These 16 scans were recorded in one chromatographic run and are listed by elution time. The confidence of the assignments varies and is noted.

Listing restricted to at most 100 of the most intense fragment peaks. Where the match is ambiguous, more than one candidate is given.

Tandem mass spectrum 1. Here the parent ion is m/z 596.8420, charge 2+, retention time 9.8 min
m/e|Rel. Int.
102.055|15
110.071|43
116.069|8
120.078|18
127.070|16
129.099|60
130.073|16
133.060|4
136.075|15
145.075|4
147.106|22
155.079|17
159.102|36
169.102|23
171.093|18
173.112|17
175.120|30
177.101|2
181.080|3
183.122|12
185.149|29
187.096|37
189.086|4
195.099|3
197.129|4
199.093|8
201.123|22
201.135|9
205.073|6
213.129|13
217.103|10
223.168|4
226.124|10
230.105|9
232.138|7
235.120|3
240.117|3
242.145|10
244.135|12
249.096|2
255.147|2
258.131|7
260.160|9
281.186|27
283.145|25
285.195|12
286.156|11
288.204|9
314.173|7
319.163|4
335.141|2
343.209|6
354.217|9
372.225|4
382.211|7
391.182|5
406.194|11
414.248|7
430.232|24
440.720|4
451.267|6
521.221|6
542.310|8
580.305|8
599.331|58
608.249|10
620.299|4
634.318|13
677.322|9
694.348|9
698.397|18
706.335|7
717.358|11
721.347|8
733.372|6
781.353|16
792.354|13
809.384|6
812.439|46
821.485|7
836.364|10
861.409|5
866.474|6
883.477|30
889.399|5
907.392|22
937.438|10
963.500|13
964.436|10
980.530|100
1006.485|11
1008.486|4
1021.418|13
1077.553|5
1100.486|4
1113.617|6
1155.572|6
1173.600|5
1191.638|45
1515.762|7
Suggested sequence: VLPANVGQAPAR
Confidence: very high
Formula: C52H89N17O15 | Calculated monoisotopic mass: 1191.6724 Da | Bond coverage: 9 of 11 | Neutral mass: 1191.669 Da | Termini: one end was not made by the enzyme | Order not fixed by the main ion series: V1-L2, P10-A11
Ions assigned: {"y10+": 980.530, "y6+": 599.331, "y8+": 812.439, "y9+": 883.477, "y1+": 175.120, "y7+": 698.397, "y10-NH3+": 963.500, "y5+": 542.310, "PANV internal": 382.211, "y4+": 414.248, "y3+": 343.209}

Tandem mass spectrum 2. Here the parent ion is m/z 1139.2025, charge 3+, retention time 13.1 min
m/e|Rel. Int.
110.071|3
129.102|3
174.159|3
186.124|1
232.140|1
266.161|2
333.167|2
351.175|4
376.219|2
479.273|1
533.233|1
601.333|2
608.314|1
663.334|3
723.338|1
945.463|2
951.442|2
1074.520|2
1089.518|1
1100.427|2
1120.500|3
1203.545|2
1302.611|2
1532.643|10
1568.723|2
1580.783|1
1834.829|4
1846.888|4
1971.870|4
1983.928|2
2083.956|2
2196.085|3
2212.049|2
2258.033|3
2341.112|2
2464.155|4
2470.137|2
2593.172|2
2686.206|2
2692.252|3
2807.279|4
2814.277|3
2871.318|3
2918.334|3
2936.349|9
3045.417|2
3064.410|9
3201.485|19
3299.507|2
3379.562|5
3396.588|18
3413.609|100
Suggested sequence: NVHKEDVEHELLHHEHEVEESEQGPAGATK selected as M+1
Confidence: very high
Formula: C144H220N44O53 | Calculated monoisotopic mass: 3413.5872 Da | Bond coverage: 19 of 29 | Neutral mass: 3414.586 Da (M+1 peak) | Order not fixed by the main ion series: N1-V2, H9-L12, H14-E15, S21-E22, P25-A26, G27-K30
Ions assigned: {"y28+": 3201.485, "y27+": 3064.410, "y26+": 2936.349, "y17+": 1834.829, "y22+": 2464.155, "b3+": 351.175, "y18+": 1971.870, "y25+": 2807.279, "b15+": 1846.888, "y24+": 2692.252, "imm H": 110.071, "y1-H2O+": 129.102, "y26-H2O+": 2918.334, "b24+": 2871.318, "b23+": 2814.277, "b18+": 2212.049, "b22+": 2686.206, "y23+": 2593.172, "y7+": 601.333, "b16+": 1983.928, "y13+": 1302.611, "b20+": 2470.137, "y11+": 1074.520, "b3-H2O+": 333.167, "b19+": 2341.112, "HK internal": 266.161, "b8+": 951.442, "y10+": 945.463, "y4+": 376.219, "y15+": 1568.723, "y12+": 1203.545, "b6+": 723.338, "b5+": 608.314, "a2+": 186.124, "b4+": 479.273, "b13+": 1580.783}

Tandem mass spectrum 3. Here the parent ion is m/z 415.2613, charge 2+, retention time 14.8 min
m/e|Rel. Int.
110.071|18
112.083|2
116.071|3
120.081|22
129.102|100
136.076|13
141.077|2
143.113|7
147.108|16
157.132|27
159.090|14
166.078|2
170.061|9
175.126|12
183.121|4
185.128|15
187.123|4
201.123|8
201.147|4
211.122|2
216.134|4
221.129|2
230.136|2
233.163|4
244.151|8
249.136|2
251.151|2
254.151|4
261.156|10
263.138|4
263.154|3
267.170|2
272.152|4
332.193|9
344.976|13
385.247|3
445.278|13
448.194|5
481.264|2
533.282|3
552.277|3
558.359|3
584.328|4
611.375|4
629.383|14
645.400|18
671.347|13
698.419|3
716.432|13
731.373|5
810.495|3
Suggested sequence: LASILANK
Confidence: very high
Formula: C37H68N10O11 | Calculated monoisotopic mass: 828.5069 Da | Bond coverage: 6 of 7 | Neutral mass: 828.508 Da | Termini: one end was not made by the enzyme | Order not fixed by the main ion series: N7-K8
Ions assigned: {"y1-H2O+": 129.102, "a2+": 157.132, "y6+": 645.400, "b2+": 185.128, "y7+": 716.432, "y4+": 445.278, "y2+": 261.156, "y3+": 332.193, "b3-H2O+": 254.151, "b4+": 385.247, "y7-H2O+": 698.419, "y5+": 558.359}

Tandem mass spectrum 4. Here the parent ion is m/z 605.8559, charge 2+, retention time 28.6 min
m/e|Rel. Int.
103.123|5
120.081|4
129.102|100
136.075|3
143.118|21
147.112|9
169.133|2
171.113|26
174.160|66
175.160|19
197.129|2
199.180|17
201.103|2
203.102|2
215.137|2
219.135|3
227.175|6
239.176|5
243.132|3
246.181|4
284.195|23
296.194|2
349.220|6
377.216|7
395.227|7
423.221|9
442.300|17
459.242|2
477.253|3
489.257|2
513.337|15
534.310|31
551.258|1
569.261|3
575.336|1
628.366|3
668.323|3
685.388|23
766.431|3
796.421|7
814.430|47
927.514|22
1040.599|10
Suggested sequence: AVLIEGN(deam)APVVK
Confidence: very high
Formula: C55H95N13O17 | Calculated monoisotopic mass: 1209.6969 Da | Bond coverage: 9 of 11 | Neutral mass: 1209.697 Da | Order not fixed by the main ion series: A1-V2, P9-V10
Ions assigned: {"y1-H2O+": 129.102, "y8+": 814.430, "b2+": 171.113, "y7+": 685.388, "b3+": 284.195, "y9+": 927.514, "a2+": 143.118, "y4+": 442.300, "LI-CO internal": 199.180, "y5+": 513.337, "y10+": 1040.599, "y1+": 147.112, "y8-H2O+": 796.421, "LI internal": 227.175, "y2+": 246.181, "IE internal": 243.132, "y6+": 628.366, "PV internal": 197.129, "IE-CO internal": 215.137, "PV-CO internal": 169.133, "PVV internal": 296.194}

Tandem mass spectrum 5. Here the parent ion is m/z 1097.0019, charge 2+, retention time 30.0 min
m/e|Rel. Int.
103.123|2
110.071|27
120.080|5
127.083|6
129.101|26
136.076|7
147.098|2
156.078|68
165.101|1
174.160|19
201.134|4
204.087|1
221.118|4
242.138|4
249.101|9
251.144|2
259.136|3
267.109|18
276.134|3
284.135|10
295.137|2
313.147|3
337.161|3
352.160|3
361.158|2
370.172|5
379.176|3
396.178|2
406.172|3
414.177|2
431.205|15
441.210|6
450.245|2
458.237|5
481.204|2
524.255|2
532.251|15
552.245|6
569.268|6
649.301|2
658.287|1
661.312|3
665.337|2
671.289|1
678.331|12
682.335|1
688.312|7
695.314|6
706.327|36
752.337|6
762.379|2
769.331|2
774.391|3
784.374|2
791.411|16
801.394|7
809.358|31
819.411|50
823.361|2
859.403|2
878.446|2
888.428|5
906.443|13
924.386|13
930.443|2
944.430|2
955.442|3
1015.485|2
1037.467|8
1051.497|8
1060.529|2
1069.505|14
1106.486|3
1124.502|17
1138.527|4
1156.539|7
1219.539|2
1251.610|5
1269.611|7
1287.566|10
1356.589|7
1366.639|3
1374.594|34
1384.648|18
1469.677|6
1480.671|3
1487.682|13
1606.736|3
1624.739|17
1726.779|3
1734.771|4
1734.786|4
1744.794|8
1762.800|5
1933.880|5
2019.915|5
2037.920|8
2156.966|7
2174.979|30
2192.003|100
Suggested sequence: GPSQAQHISYSLDGGYTFQH
Confidence: very high
Formula: C97H137N27O32 | Calculated monoisotopic mass: 2191.9923 Da | Bond coverage: 16 of 19 | Neutral mass: 2191.989 Da | Termini: one end was not made by the enzyme | Order not fixed by the main ion series: G1-Q4
Ions assigned: {"y1+": 156.078, "b8+": 819.411, "b7+": 706.327, "y12+": 1374.594, "y7+": 809.358, "imm H": 110.071, "y2-NH3+": 267.109, "b13+": 1384.648, "y14+": 1624.739, "y10+": 1124.502, "a8+": 791.411, "y4+": 532.251, "y3+": 431.205, "b10+": 1069.505, "y13+": 1487.682, "b9+": 906.443, "y8+": 924.386, "a7+": 678.331, "y2+": 284.135, "y11+": 1287.566, "b17-H2O+": 1744.794, "b10-H2O+": 1051.497, "b19+": 2037.920, "y9+": 1037.467, "b12+": 1269.611, "b8-H2O+": 801.394, "imm Y": 136.076, "b11+": 1156.539, "b7-H2O+": 688.312, "y12-H2O+": 1356.589, "y13-H2O+": 1469.677, "y6+": 752.337, "b6-NH3+": 552.245, "b5+": 441.210, "b6+": 569.268, "y5+": 695.314, "b9-H2O+": 888.428, "imm F": 120.080, "y17-H2O+": 1933.880, "b4+": 370.172, "b12-H2O+": 1251.610, "b19-H2O+": 2019.915, "b17+": 1762.800, "b11-H2O+": 1138.527, "y15-H2O+": 1734.786, "y10-H2O+": 1106.486, "b13-H2O+": 1366.639, "b4-H2O+": 352.160, "b18++": 955.442, "AQH internal": 337.161, "b15-H2O+": 1480.671, "FQ internal": 276.134, "y14-H2O+": 1606.736, "AQHI internal": 450.245, "a9+": 878.446, "y3-NH3+": 414.177, "PSQAQH internal": 649.301}

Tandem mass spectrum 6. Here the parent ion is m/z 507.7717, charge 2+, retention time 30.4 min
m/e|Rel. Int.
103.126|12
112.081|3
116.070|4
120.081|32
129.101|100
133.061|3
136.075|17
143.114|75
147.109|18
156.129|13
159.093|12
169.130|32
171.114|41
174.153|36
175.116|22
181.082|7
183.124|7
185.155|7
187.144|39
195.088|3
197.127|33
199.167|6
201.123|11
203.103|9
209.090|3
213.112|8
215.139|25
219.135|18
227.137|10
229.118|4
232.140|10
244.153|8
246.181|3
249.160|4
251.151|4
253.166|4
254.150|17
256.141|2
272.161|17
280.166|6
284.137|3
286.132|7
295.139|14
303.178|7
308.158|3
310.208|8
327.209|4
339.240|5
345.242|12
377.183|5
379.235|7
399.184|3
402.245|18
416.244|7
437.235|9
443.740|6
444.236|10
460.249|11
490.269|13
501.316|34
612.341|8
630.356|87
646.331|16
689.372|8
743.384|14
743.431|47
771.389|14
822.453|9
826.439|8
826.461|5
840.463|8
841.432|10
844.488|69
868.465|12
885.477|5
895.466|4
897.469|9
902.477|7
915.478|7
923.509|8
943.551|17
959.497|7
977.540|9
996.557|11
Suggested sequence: VATPWLDGR
Confidence: high
Formula: C46H71N13O13 | Calculated monoisotopic mass: 1013.5294 Da | Bond coverage: 7 of 8 | Neutral mass: 1013.529 Da | Termini: one end was not made by the enzyme | Order not fixed by the main ion series: L6-D7
Ions assigned: {"b2+": 171.114, "y1+": 175.116, "b3+": 272.161, "b3-H2O+": 254.150, "y5+": 646.331, "y6+": 743.384, "imm W": 159.093, "y4+": 460.249, "y2+": 232.140, "y8-H2O+": 897.469, "y8+": 915.478}

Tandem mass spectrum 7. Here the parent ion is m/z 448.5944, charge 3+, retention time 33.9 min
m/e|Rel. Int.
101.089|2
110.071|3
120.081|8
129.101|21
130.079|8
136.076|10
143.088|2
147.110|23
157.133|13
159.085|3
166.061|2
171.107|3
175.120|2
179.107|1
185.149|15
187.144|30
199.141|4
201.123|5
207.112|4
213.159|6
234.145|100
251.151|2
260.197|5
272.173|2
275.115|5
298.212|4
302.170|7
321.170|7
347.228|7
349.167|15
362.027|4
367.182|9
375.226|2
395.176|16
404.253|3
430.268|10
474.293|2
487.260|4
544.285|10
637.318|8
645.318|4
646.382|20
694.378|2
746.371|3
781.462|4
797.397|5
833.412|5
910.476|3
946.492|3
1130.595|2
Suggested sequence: ALIVLSTTGNTPR selected as M+1
Confidence: high
Formula: C58H103N17O19 | Calculated monoisotopic mass: 1341.7616 Da | Bond coverage: 8 of 12 | Neutral mass: 1342.761 Da (M+1 peak) | Order not fixed by the main ion series: A1-I3, N10-T11
Ions assigned: {"a2+": 157.133, "y5+": 544.285, "y8+": 833.412, "b3+": 298.212, "y4+": 487.260, "y9+": 946.492, "y7+": 746.371, "y2+": 272.173, "y1+": 175.120}

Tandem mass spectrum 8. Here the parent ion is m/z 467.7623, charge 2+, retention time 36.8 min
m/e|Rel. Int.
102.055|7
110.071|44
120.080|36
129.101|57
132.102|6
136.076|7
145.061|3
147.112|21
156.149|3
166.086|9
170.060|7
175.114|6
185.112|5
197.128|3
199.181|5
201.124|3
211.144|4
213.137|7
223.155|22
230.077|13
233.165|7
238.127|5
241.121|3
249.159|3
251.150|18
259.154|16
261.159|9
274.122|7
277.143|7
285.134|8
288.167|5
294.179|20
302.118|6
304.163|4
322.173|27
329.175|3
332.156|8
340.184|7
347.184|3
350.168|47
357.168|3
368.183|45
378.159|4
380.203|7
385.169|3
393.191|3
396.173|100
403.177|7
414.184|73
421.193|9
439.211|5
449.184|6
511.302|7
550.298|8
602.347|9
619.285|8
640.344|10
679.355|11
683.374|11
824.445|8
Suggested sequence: HLFLEFK selected as M+1
Confidence: low
Neutral mass: 933.510 Da (M+1 peak)
Ions assigned: {"y1-H2O+": 129.101, "imm H": 110.071, "imm F": 120.080, "a2+": 223.155, "y1+": 147.112, "y2+": 294.179, "b2+": 251.150, "y5+": 683.374, "b5+": 640.344, "imm E": 102.055, "b4+": 511.302, "b3-H2O+": 380.203}

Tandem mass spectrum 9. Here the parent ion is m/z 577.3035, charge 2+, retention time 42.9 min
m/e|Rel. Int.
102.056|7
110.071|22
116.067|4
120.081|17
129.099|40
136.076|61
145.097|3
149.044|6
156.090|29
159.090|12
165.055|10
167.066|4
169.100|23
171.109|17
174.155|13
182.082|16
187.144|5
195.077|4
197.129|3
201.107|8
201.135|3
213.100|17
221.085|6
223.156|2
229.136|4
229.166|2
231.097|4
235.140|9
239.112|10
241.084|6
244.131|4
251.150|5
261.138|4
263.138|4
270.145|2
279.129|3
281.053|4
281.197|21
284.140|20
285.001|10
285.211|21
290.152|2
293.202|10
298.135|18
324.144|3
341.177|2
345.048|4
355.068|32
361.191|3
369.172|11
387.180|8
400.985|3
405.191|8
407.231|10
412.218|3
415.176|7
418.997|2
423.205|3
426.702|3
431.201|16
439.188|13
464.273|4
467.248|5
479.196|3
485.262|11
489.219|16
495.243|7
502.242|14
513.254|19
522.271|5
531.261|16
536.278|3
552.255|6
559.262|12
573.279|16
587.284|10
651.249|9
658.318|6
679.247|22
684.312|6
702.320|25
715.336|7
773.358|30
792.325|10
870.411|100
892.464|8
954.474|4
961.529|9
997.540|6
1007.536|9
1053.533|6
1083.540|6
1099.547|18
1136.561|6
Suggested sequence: GLIPAEAAFAGH
Confidence: very high
Formula: C53H80N14O15 | Calculated monoisotopic mass: 1152.5928 Da | Bond coverage: 8 of 11 | Neutral mass: 1152.592 Da | Termini: one end was not made by the enzyme | Order not fixed by the main ion series: G1-I3, G11-H12
Ions assigned: {"y9+": 870.411, "y8+": 773.358, "y7+": 702.320, "imm H": 110.071, "y3+": 284.140, "imm F": 120.081, "y2+": 213.100, "y4+": 431.201, "y6+": 573.279, "y5+": 502.242, "PAEAAF internal": 587.284, "y8++": 387.180, "imm E": 102.056, "y7-H2O+": 684.312, "y9-H2O++": 426.702, "AAF internal": 290.152}

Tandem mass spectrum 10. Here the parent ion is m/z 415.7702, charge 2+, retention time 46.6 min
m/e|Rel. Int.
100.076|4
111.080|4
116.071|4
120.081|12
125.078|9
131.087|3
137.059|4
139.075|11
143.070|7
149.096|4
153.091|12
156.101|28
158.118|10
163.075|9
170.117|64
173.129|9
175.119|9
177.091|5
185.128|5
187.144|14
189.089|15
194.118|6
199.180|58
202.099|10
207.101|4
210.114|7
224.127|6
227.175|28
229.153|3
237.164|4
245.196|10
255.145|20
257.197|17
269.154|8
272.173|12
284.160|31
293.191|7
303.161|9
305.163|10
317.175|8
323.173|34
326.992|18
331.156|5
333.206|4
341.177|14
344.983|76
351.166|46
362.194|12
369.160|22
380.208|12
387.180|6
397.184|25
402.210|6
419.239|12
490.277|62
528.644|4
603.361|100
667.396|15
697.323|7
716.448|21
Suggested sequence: LLIAFPR selected as M+1
Confidence: very high
Formula: C41H68N10O8 | Calculated monoisotopic mass: 828.5222 Da | Bond coverage: 6 of 6 | Neutral mass: 829.526 Da (M+1 peak) | Order not fixed by the main ion series: none
Ions assigned: {"y5+": 603.361, "y4+": 490.277, "a2+": 199.180, "b2+": 227.175, "y6+": 716.448, "y2-NH3+": 255.145, "y2+": 272.173, "imm F": 120.081, "y3+": 419.239, "y1+": 175.119, "y3-NH3+": 402.210}

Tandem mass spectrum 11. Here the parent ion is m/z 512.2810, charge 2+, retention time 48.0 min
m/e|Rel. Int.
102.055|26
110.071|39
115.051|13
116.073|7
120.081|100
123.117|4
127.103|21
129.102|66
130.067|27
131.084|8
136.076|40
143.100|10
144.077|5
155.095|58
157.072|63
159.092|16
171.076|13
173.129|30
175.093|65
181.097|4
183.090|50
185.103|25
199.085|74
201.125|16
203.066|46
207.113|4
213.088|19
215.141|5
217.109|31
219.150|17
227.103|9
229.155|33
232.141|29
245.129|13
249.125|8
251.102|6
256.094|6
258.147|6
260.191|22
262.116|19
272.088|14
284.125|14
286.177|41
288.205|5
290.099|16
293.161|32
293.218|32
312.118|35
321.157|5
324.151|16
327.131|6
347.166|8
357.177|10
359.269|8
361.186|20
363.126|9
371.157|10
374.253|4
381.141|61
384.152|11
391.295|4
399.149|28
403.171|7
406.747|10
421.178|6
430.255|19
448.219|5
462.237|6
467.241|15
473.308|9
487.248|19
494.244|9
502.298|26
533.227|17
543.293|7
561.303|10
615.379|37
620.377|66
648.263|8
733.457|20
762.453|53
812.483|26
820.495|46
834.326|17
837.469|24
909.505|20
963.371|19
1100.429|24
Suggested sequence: SDSLFNVLK selected as M+1
Confidence: high
Formula: C46H75N11O15 | Calculated monoisotopic mass: 1021.5444 Da | Bond coverage: 5 of 8 | Neutral mass: 1022.547 Da (M+1 peak) | Order not fixed by the main ion series: S1-D2, V7-K9
Ions assigned: {"imm F": 120.081, "y1-H2O+": 129.102, "y5+": 620.377, "b2+": 203.066, "y7+": 820.495, "y6+": 733.457, "b3+": 290.099, "b3-H2O+": 272.088, "y4+": 473.308, "y3+": 359.269}

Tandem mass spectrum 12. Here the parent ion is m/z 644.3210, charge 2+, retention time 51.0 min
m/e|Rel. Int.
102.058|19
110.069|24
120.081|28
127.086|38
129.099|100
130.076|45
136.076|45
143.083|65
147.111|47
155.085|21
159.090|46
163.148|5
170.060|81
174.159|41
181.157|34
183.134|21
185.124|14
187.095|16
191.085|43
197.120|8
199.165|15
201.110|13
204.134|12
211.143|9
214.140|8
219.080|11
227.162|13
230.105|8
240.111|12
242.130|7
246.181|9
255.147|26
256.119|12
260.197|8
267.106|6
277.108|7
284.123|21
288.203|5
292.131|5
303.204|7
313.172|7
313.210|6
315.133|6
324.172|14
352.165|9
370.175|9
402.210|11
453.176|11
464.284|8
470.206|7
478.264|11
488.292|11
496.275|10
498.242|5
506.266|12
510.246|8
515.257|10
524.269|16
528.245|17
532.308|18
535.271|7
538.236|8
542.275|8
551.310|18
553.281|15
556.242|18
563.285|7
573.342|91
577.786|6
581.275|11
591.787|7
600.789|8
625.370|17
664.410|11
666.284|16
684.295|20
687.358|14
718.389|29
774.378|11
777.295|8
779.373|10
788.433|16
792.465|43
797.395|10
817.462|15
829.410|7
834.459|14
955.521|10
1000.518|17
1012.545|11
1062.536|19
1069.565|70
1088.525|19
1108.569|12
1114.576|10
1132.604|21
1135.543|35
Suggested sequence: SMGGYGALSGFLK
Confidence: very high
Formula: C58H90N14O17S | Calculated monoisotopic mass: 1286.6329 Da | Bond coverage: 9 of 12 | Neutral mass: 1286.627 Da | Termini: one end was not made by the enzyme | Order not fixed by the main ion series: S1-M2, G6-A7, G10-F11
Ions assigned: {"y11+": 1069.565, "y1+": 147.111, "imm Y": 136.076, "a2+": 191.085, "y8+": 792.465, "imm F": 120.081, "y5+": 551.310, "y6+": 664.410, "y9++": 478.264, "y10+": 1012.545, "b2+": 219.080, "y9+": 955.521, "y2+": 260.197, "y4+": 464.284}

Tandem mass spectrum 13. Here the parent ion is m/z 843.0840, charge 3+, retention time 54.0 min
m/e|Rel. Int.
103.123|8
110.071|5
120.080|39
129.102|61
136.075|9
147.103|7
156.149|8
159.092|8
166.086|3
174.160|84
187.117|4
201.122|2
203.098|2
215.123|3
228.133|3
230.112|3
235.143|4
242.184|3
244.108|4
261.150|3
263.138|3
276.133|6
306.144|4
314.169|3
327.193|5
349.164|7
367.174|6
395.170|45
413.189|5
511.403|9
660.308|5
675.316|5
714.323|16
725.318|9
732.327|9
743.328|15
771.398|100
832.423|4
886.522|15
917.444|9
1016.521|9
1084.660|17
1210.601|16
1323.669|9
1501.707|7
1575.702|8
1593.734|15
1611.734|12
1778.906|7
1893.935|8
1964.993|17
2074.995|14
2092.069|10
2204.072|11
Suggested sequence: SAFQQADVQDIIGHVELSEHFR selected as M+1
Confidence: high
Formula: C111H168N32O36 | Calculated monoisotopic mass: 2525.2299 Da | Bond coverage: 9 of 21 | Neutral mass: 2526.230 Da (M+1 peak) | Order not fixed by the main ion series: S1-F3, V8-I11, G13-H14, E16-L17, S18-R22
Ions assigned: {"imm F": 120.080, "y17+": 1964.993, "y10+": 1210.601, "y18-H2O+": 2074.995, "y19-NH3+": 2204.072, "y7+": 917.444, "y8+": 1016.521, "y11+": 1323.669, "y16+": 1893.935, "y15+": 1778.906, "y5+": 675.316, "imm H": 110.071, "b3+": 306.144}

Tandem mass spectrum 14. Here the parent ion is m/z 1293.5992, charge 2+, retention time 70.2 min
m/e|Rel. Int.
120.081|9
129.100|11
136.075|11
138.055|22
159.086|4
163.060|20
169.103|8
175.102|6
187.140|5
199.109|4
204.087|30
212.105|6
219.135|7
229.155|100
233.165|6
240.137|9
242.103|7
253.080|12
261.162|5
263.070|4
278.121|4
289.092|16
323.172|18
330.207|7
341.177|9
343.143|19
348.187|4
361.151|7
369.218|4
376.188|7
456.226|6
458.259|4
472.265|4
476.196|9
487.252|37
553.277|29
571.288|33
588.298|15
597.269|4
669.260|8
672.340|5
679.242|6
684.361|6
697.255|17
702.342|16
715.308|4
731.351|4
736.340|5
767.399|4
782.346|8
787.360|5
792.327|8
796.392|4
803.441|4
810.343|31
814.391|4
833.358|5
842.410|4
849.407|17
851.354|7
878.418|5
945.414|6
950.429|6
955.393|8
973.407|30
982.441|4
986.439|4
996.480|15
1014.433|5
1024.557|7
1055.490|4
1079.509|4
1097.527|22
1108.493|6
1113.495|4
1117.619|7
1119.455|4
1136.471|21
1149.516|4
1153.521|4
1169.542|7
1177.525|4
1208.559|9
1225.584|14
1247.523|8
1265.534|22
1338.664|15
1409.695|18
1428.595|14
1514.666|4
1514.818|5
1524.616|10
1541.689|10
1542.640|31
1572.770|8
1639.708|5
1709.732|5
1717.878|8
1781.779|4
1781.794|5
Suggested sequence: FLDM(ox)GK(fo)DYYALQTFFNTPNEK
Confidence: high
Formula: C119H168N26O37S | Calculated monoisotopic mass: 2585.1784 Da | Bond coverage: 14 of 20 | Neutral mass: 2585.184 Da | Order not fixed by the main ion series: F1-L2, M4-K6, P18-K21
Ions assigned: {"y4+": 487.252, "y9+": 1097.527, "y12+": 1409.695, "y7+": 849.407, "y6+": 702.342, "y8+": 996.480, "y11+": 1338.664, "y5+": 588.298, "y10+": 1225.584, "imm Y": 136.075, "imm F": 120.081, "y10-NH3+": 1208.559, "y13+": 1572.770, "M(ox)GK(fo) internal": 361.151, "b3+": 376.188, "b7+": 851.354, "a2+": 233.165, "b8-CH4SO+": 950.429, "b8+": 1014.433, "b6+": 736.340, "b7-CH4SO+": 787.360, "b2+": 261.162, "b6-CH4SO+": 672.340, "b7-H2O+": 833.358, "a3+": 348.187, "y9-H2O+": 1079.509, "b9-CH4SO+": 1113.495}

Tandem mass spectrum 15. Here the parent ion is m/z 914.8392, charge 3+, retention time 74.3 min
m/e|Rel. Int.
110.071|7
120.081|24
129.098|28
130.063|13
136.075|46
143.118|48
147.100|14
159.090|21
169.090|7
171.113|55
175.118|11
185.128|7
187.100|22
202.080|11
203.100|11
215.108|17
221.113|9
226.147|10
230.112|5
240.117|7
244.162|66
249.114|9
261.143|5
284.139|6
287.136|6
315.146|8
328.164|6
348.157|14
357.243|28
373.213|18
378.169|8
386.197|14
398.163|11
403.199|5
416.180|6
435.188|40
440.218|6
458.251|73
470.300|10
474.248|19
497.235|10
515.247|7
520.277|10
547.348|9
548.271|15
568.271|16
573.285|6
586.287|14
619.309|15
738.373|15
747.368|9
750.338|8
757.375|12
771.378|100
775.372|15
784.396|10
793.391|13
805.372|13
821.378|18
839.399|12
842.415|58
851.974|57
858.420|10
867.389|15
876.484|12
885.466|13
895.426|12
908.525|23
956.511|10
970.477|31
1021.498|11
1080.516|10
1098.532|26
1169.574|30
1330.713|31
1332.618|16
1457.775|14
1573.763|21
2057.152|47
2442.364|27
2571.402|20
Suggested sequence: VAEGTQVLELPFKGDDITM(ox)VLILPK
Confidence: very low
Neutral mass: 2741.496 Da
Ions assigned: {"y2+": 244.162, "y15++": 851.974, "b2+": 171.113, "a2+": 143.118, "y12+": 1330.713, "y3+": 357.243, "imm F": 120.081, "y16++": 908.525, "b6-H2O+": 568.271, "TM(ox)V internal": 348.157, "b6+": 586.287, "b15-NH3++": 784.396, "GTQ internal": 287.136, "EGTQ internal": 416.180, "b5-H2O+": 440.218}

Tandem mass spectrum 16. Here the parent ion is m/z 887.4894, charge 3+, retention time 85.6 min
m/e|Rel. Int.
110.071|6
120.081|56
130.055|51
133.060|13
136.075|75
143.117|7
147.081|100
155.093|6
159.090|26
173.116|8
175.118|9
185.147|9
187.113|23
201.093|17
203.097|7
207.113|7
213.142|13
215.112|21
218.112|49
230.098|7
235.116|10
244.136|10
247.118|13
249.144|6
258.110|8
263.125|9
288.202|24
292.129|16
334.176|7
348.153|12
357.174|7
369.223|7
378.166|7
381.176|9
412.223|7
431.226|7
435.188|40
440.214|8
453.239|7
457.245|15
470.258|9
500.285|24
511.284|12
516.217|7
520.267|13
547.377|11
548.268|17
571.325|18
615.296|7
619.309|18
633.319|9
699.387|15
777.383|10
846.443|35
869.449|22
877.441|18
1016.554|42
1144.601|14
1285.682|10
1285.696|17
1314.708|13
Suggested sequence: YQLDLVATLSQLGLQGLFQAPDLR selected as M+1
Confidence: high
Formula: C121H195N31O36 | Calculated monoisotopic mass: 2658.4381 Da | Bond coverage: 11 of 23 | Neutral mass: 2659.446 Da (M+1 peak) | Order not fixed by the main ion series: Y1-Q2, L3-L5, V6-L12, G13-L14, G16-L17, P21-D22
Ions assigned: {"imm Y": 136.075, "imm F": 120.081, "y9+": 1016.554, "y7+": 846.443, "y4+": 500.285, "y2+": 288.202, "y5+": 571.325, "b2+": 292.129, "y6+": 699.387, "y10+": 1144.601, "y12+": 1314.708, "y1+": 175.118, "b5+": 633.319, "QLDL internal": 470.258, "QLD internal": 357.174}

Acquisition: Proteolytic enzyme: trypsin.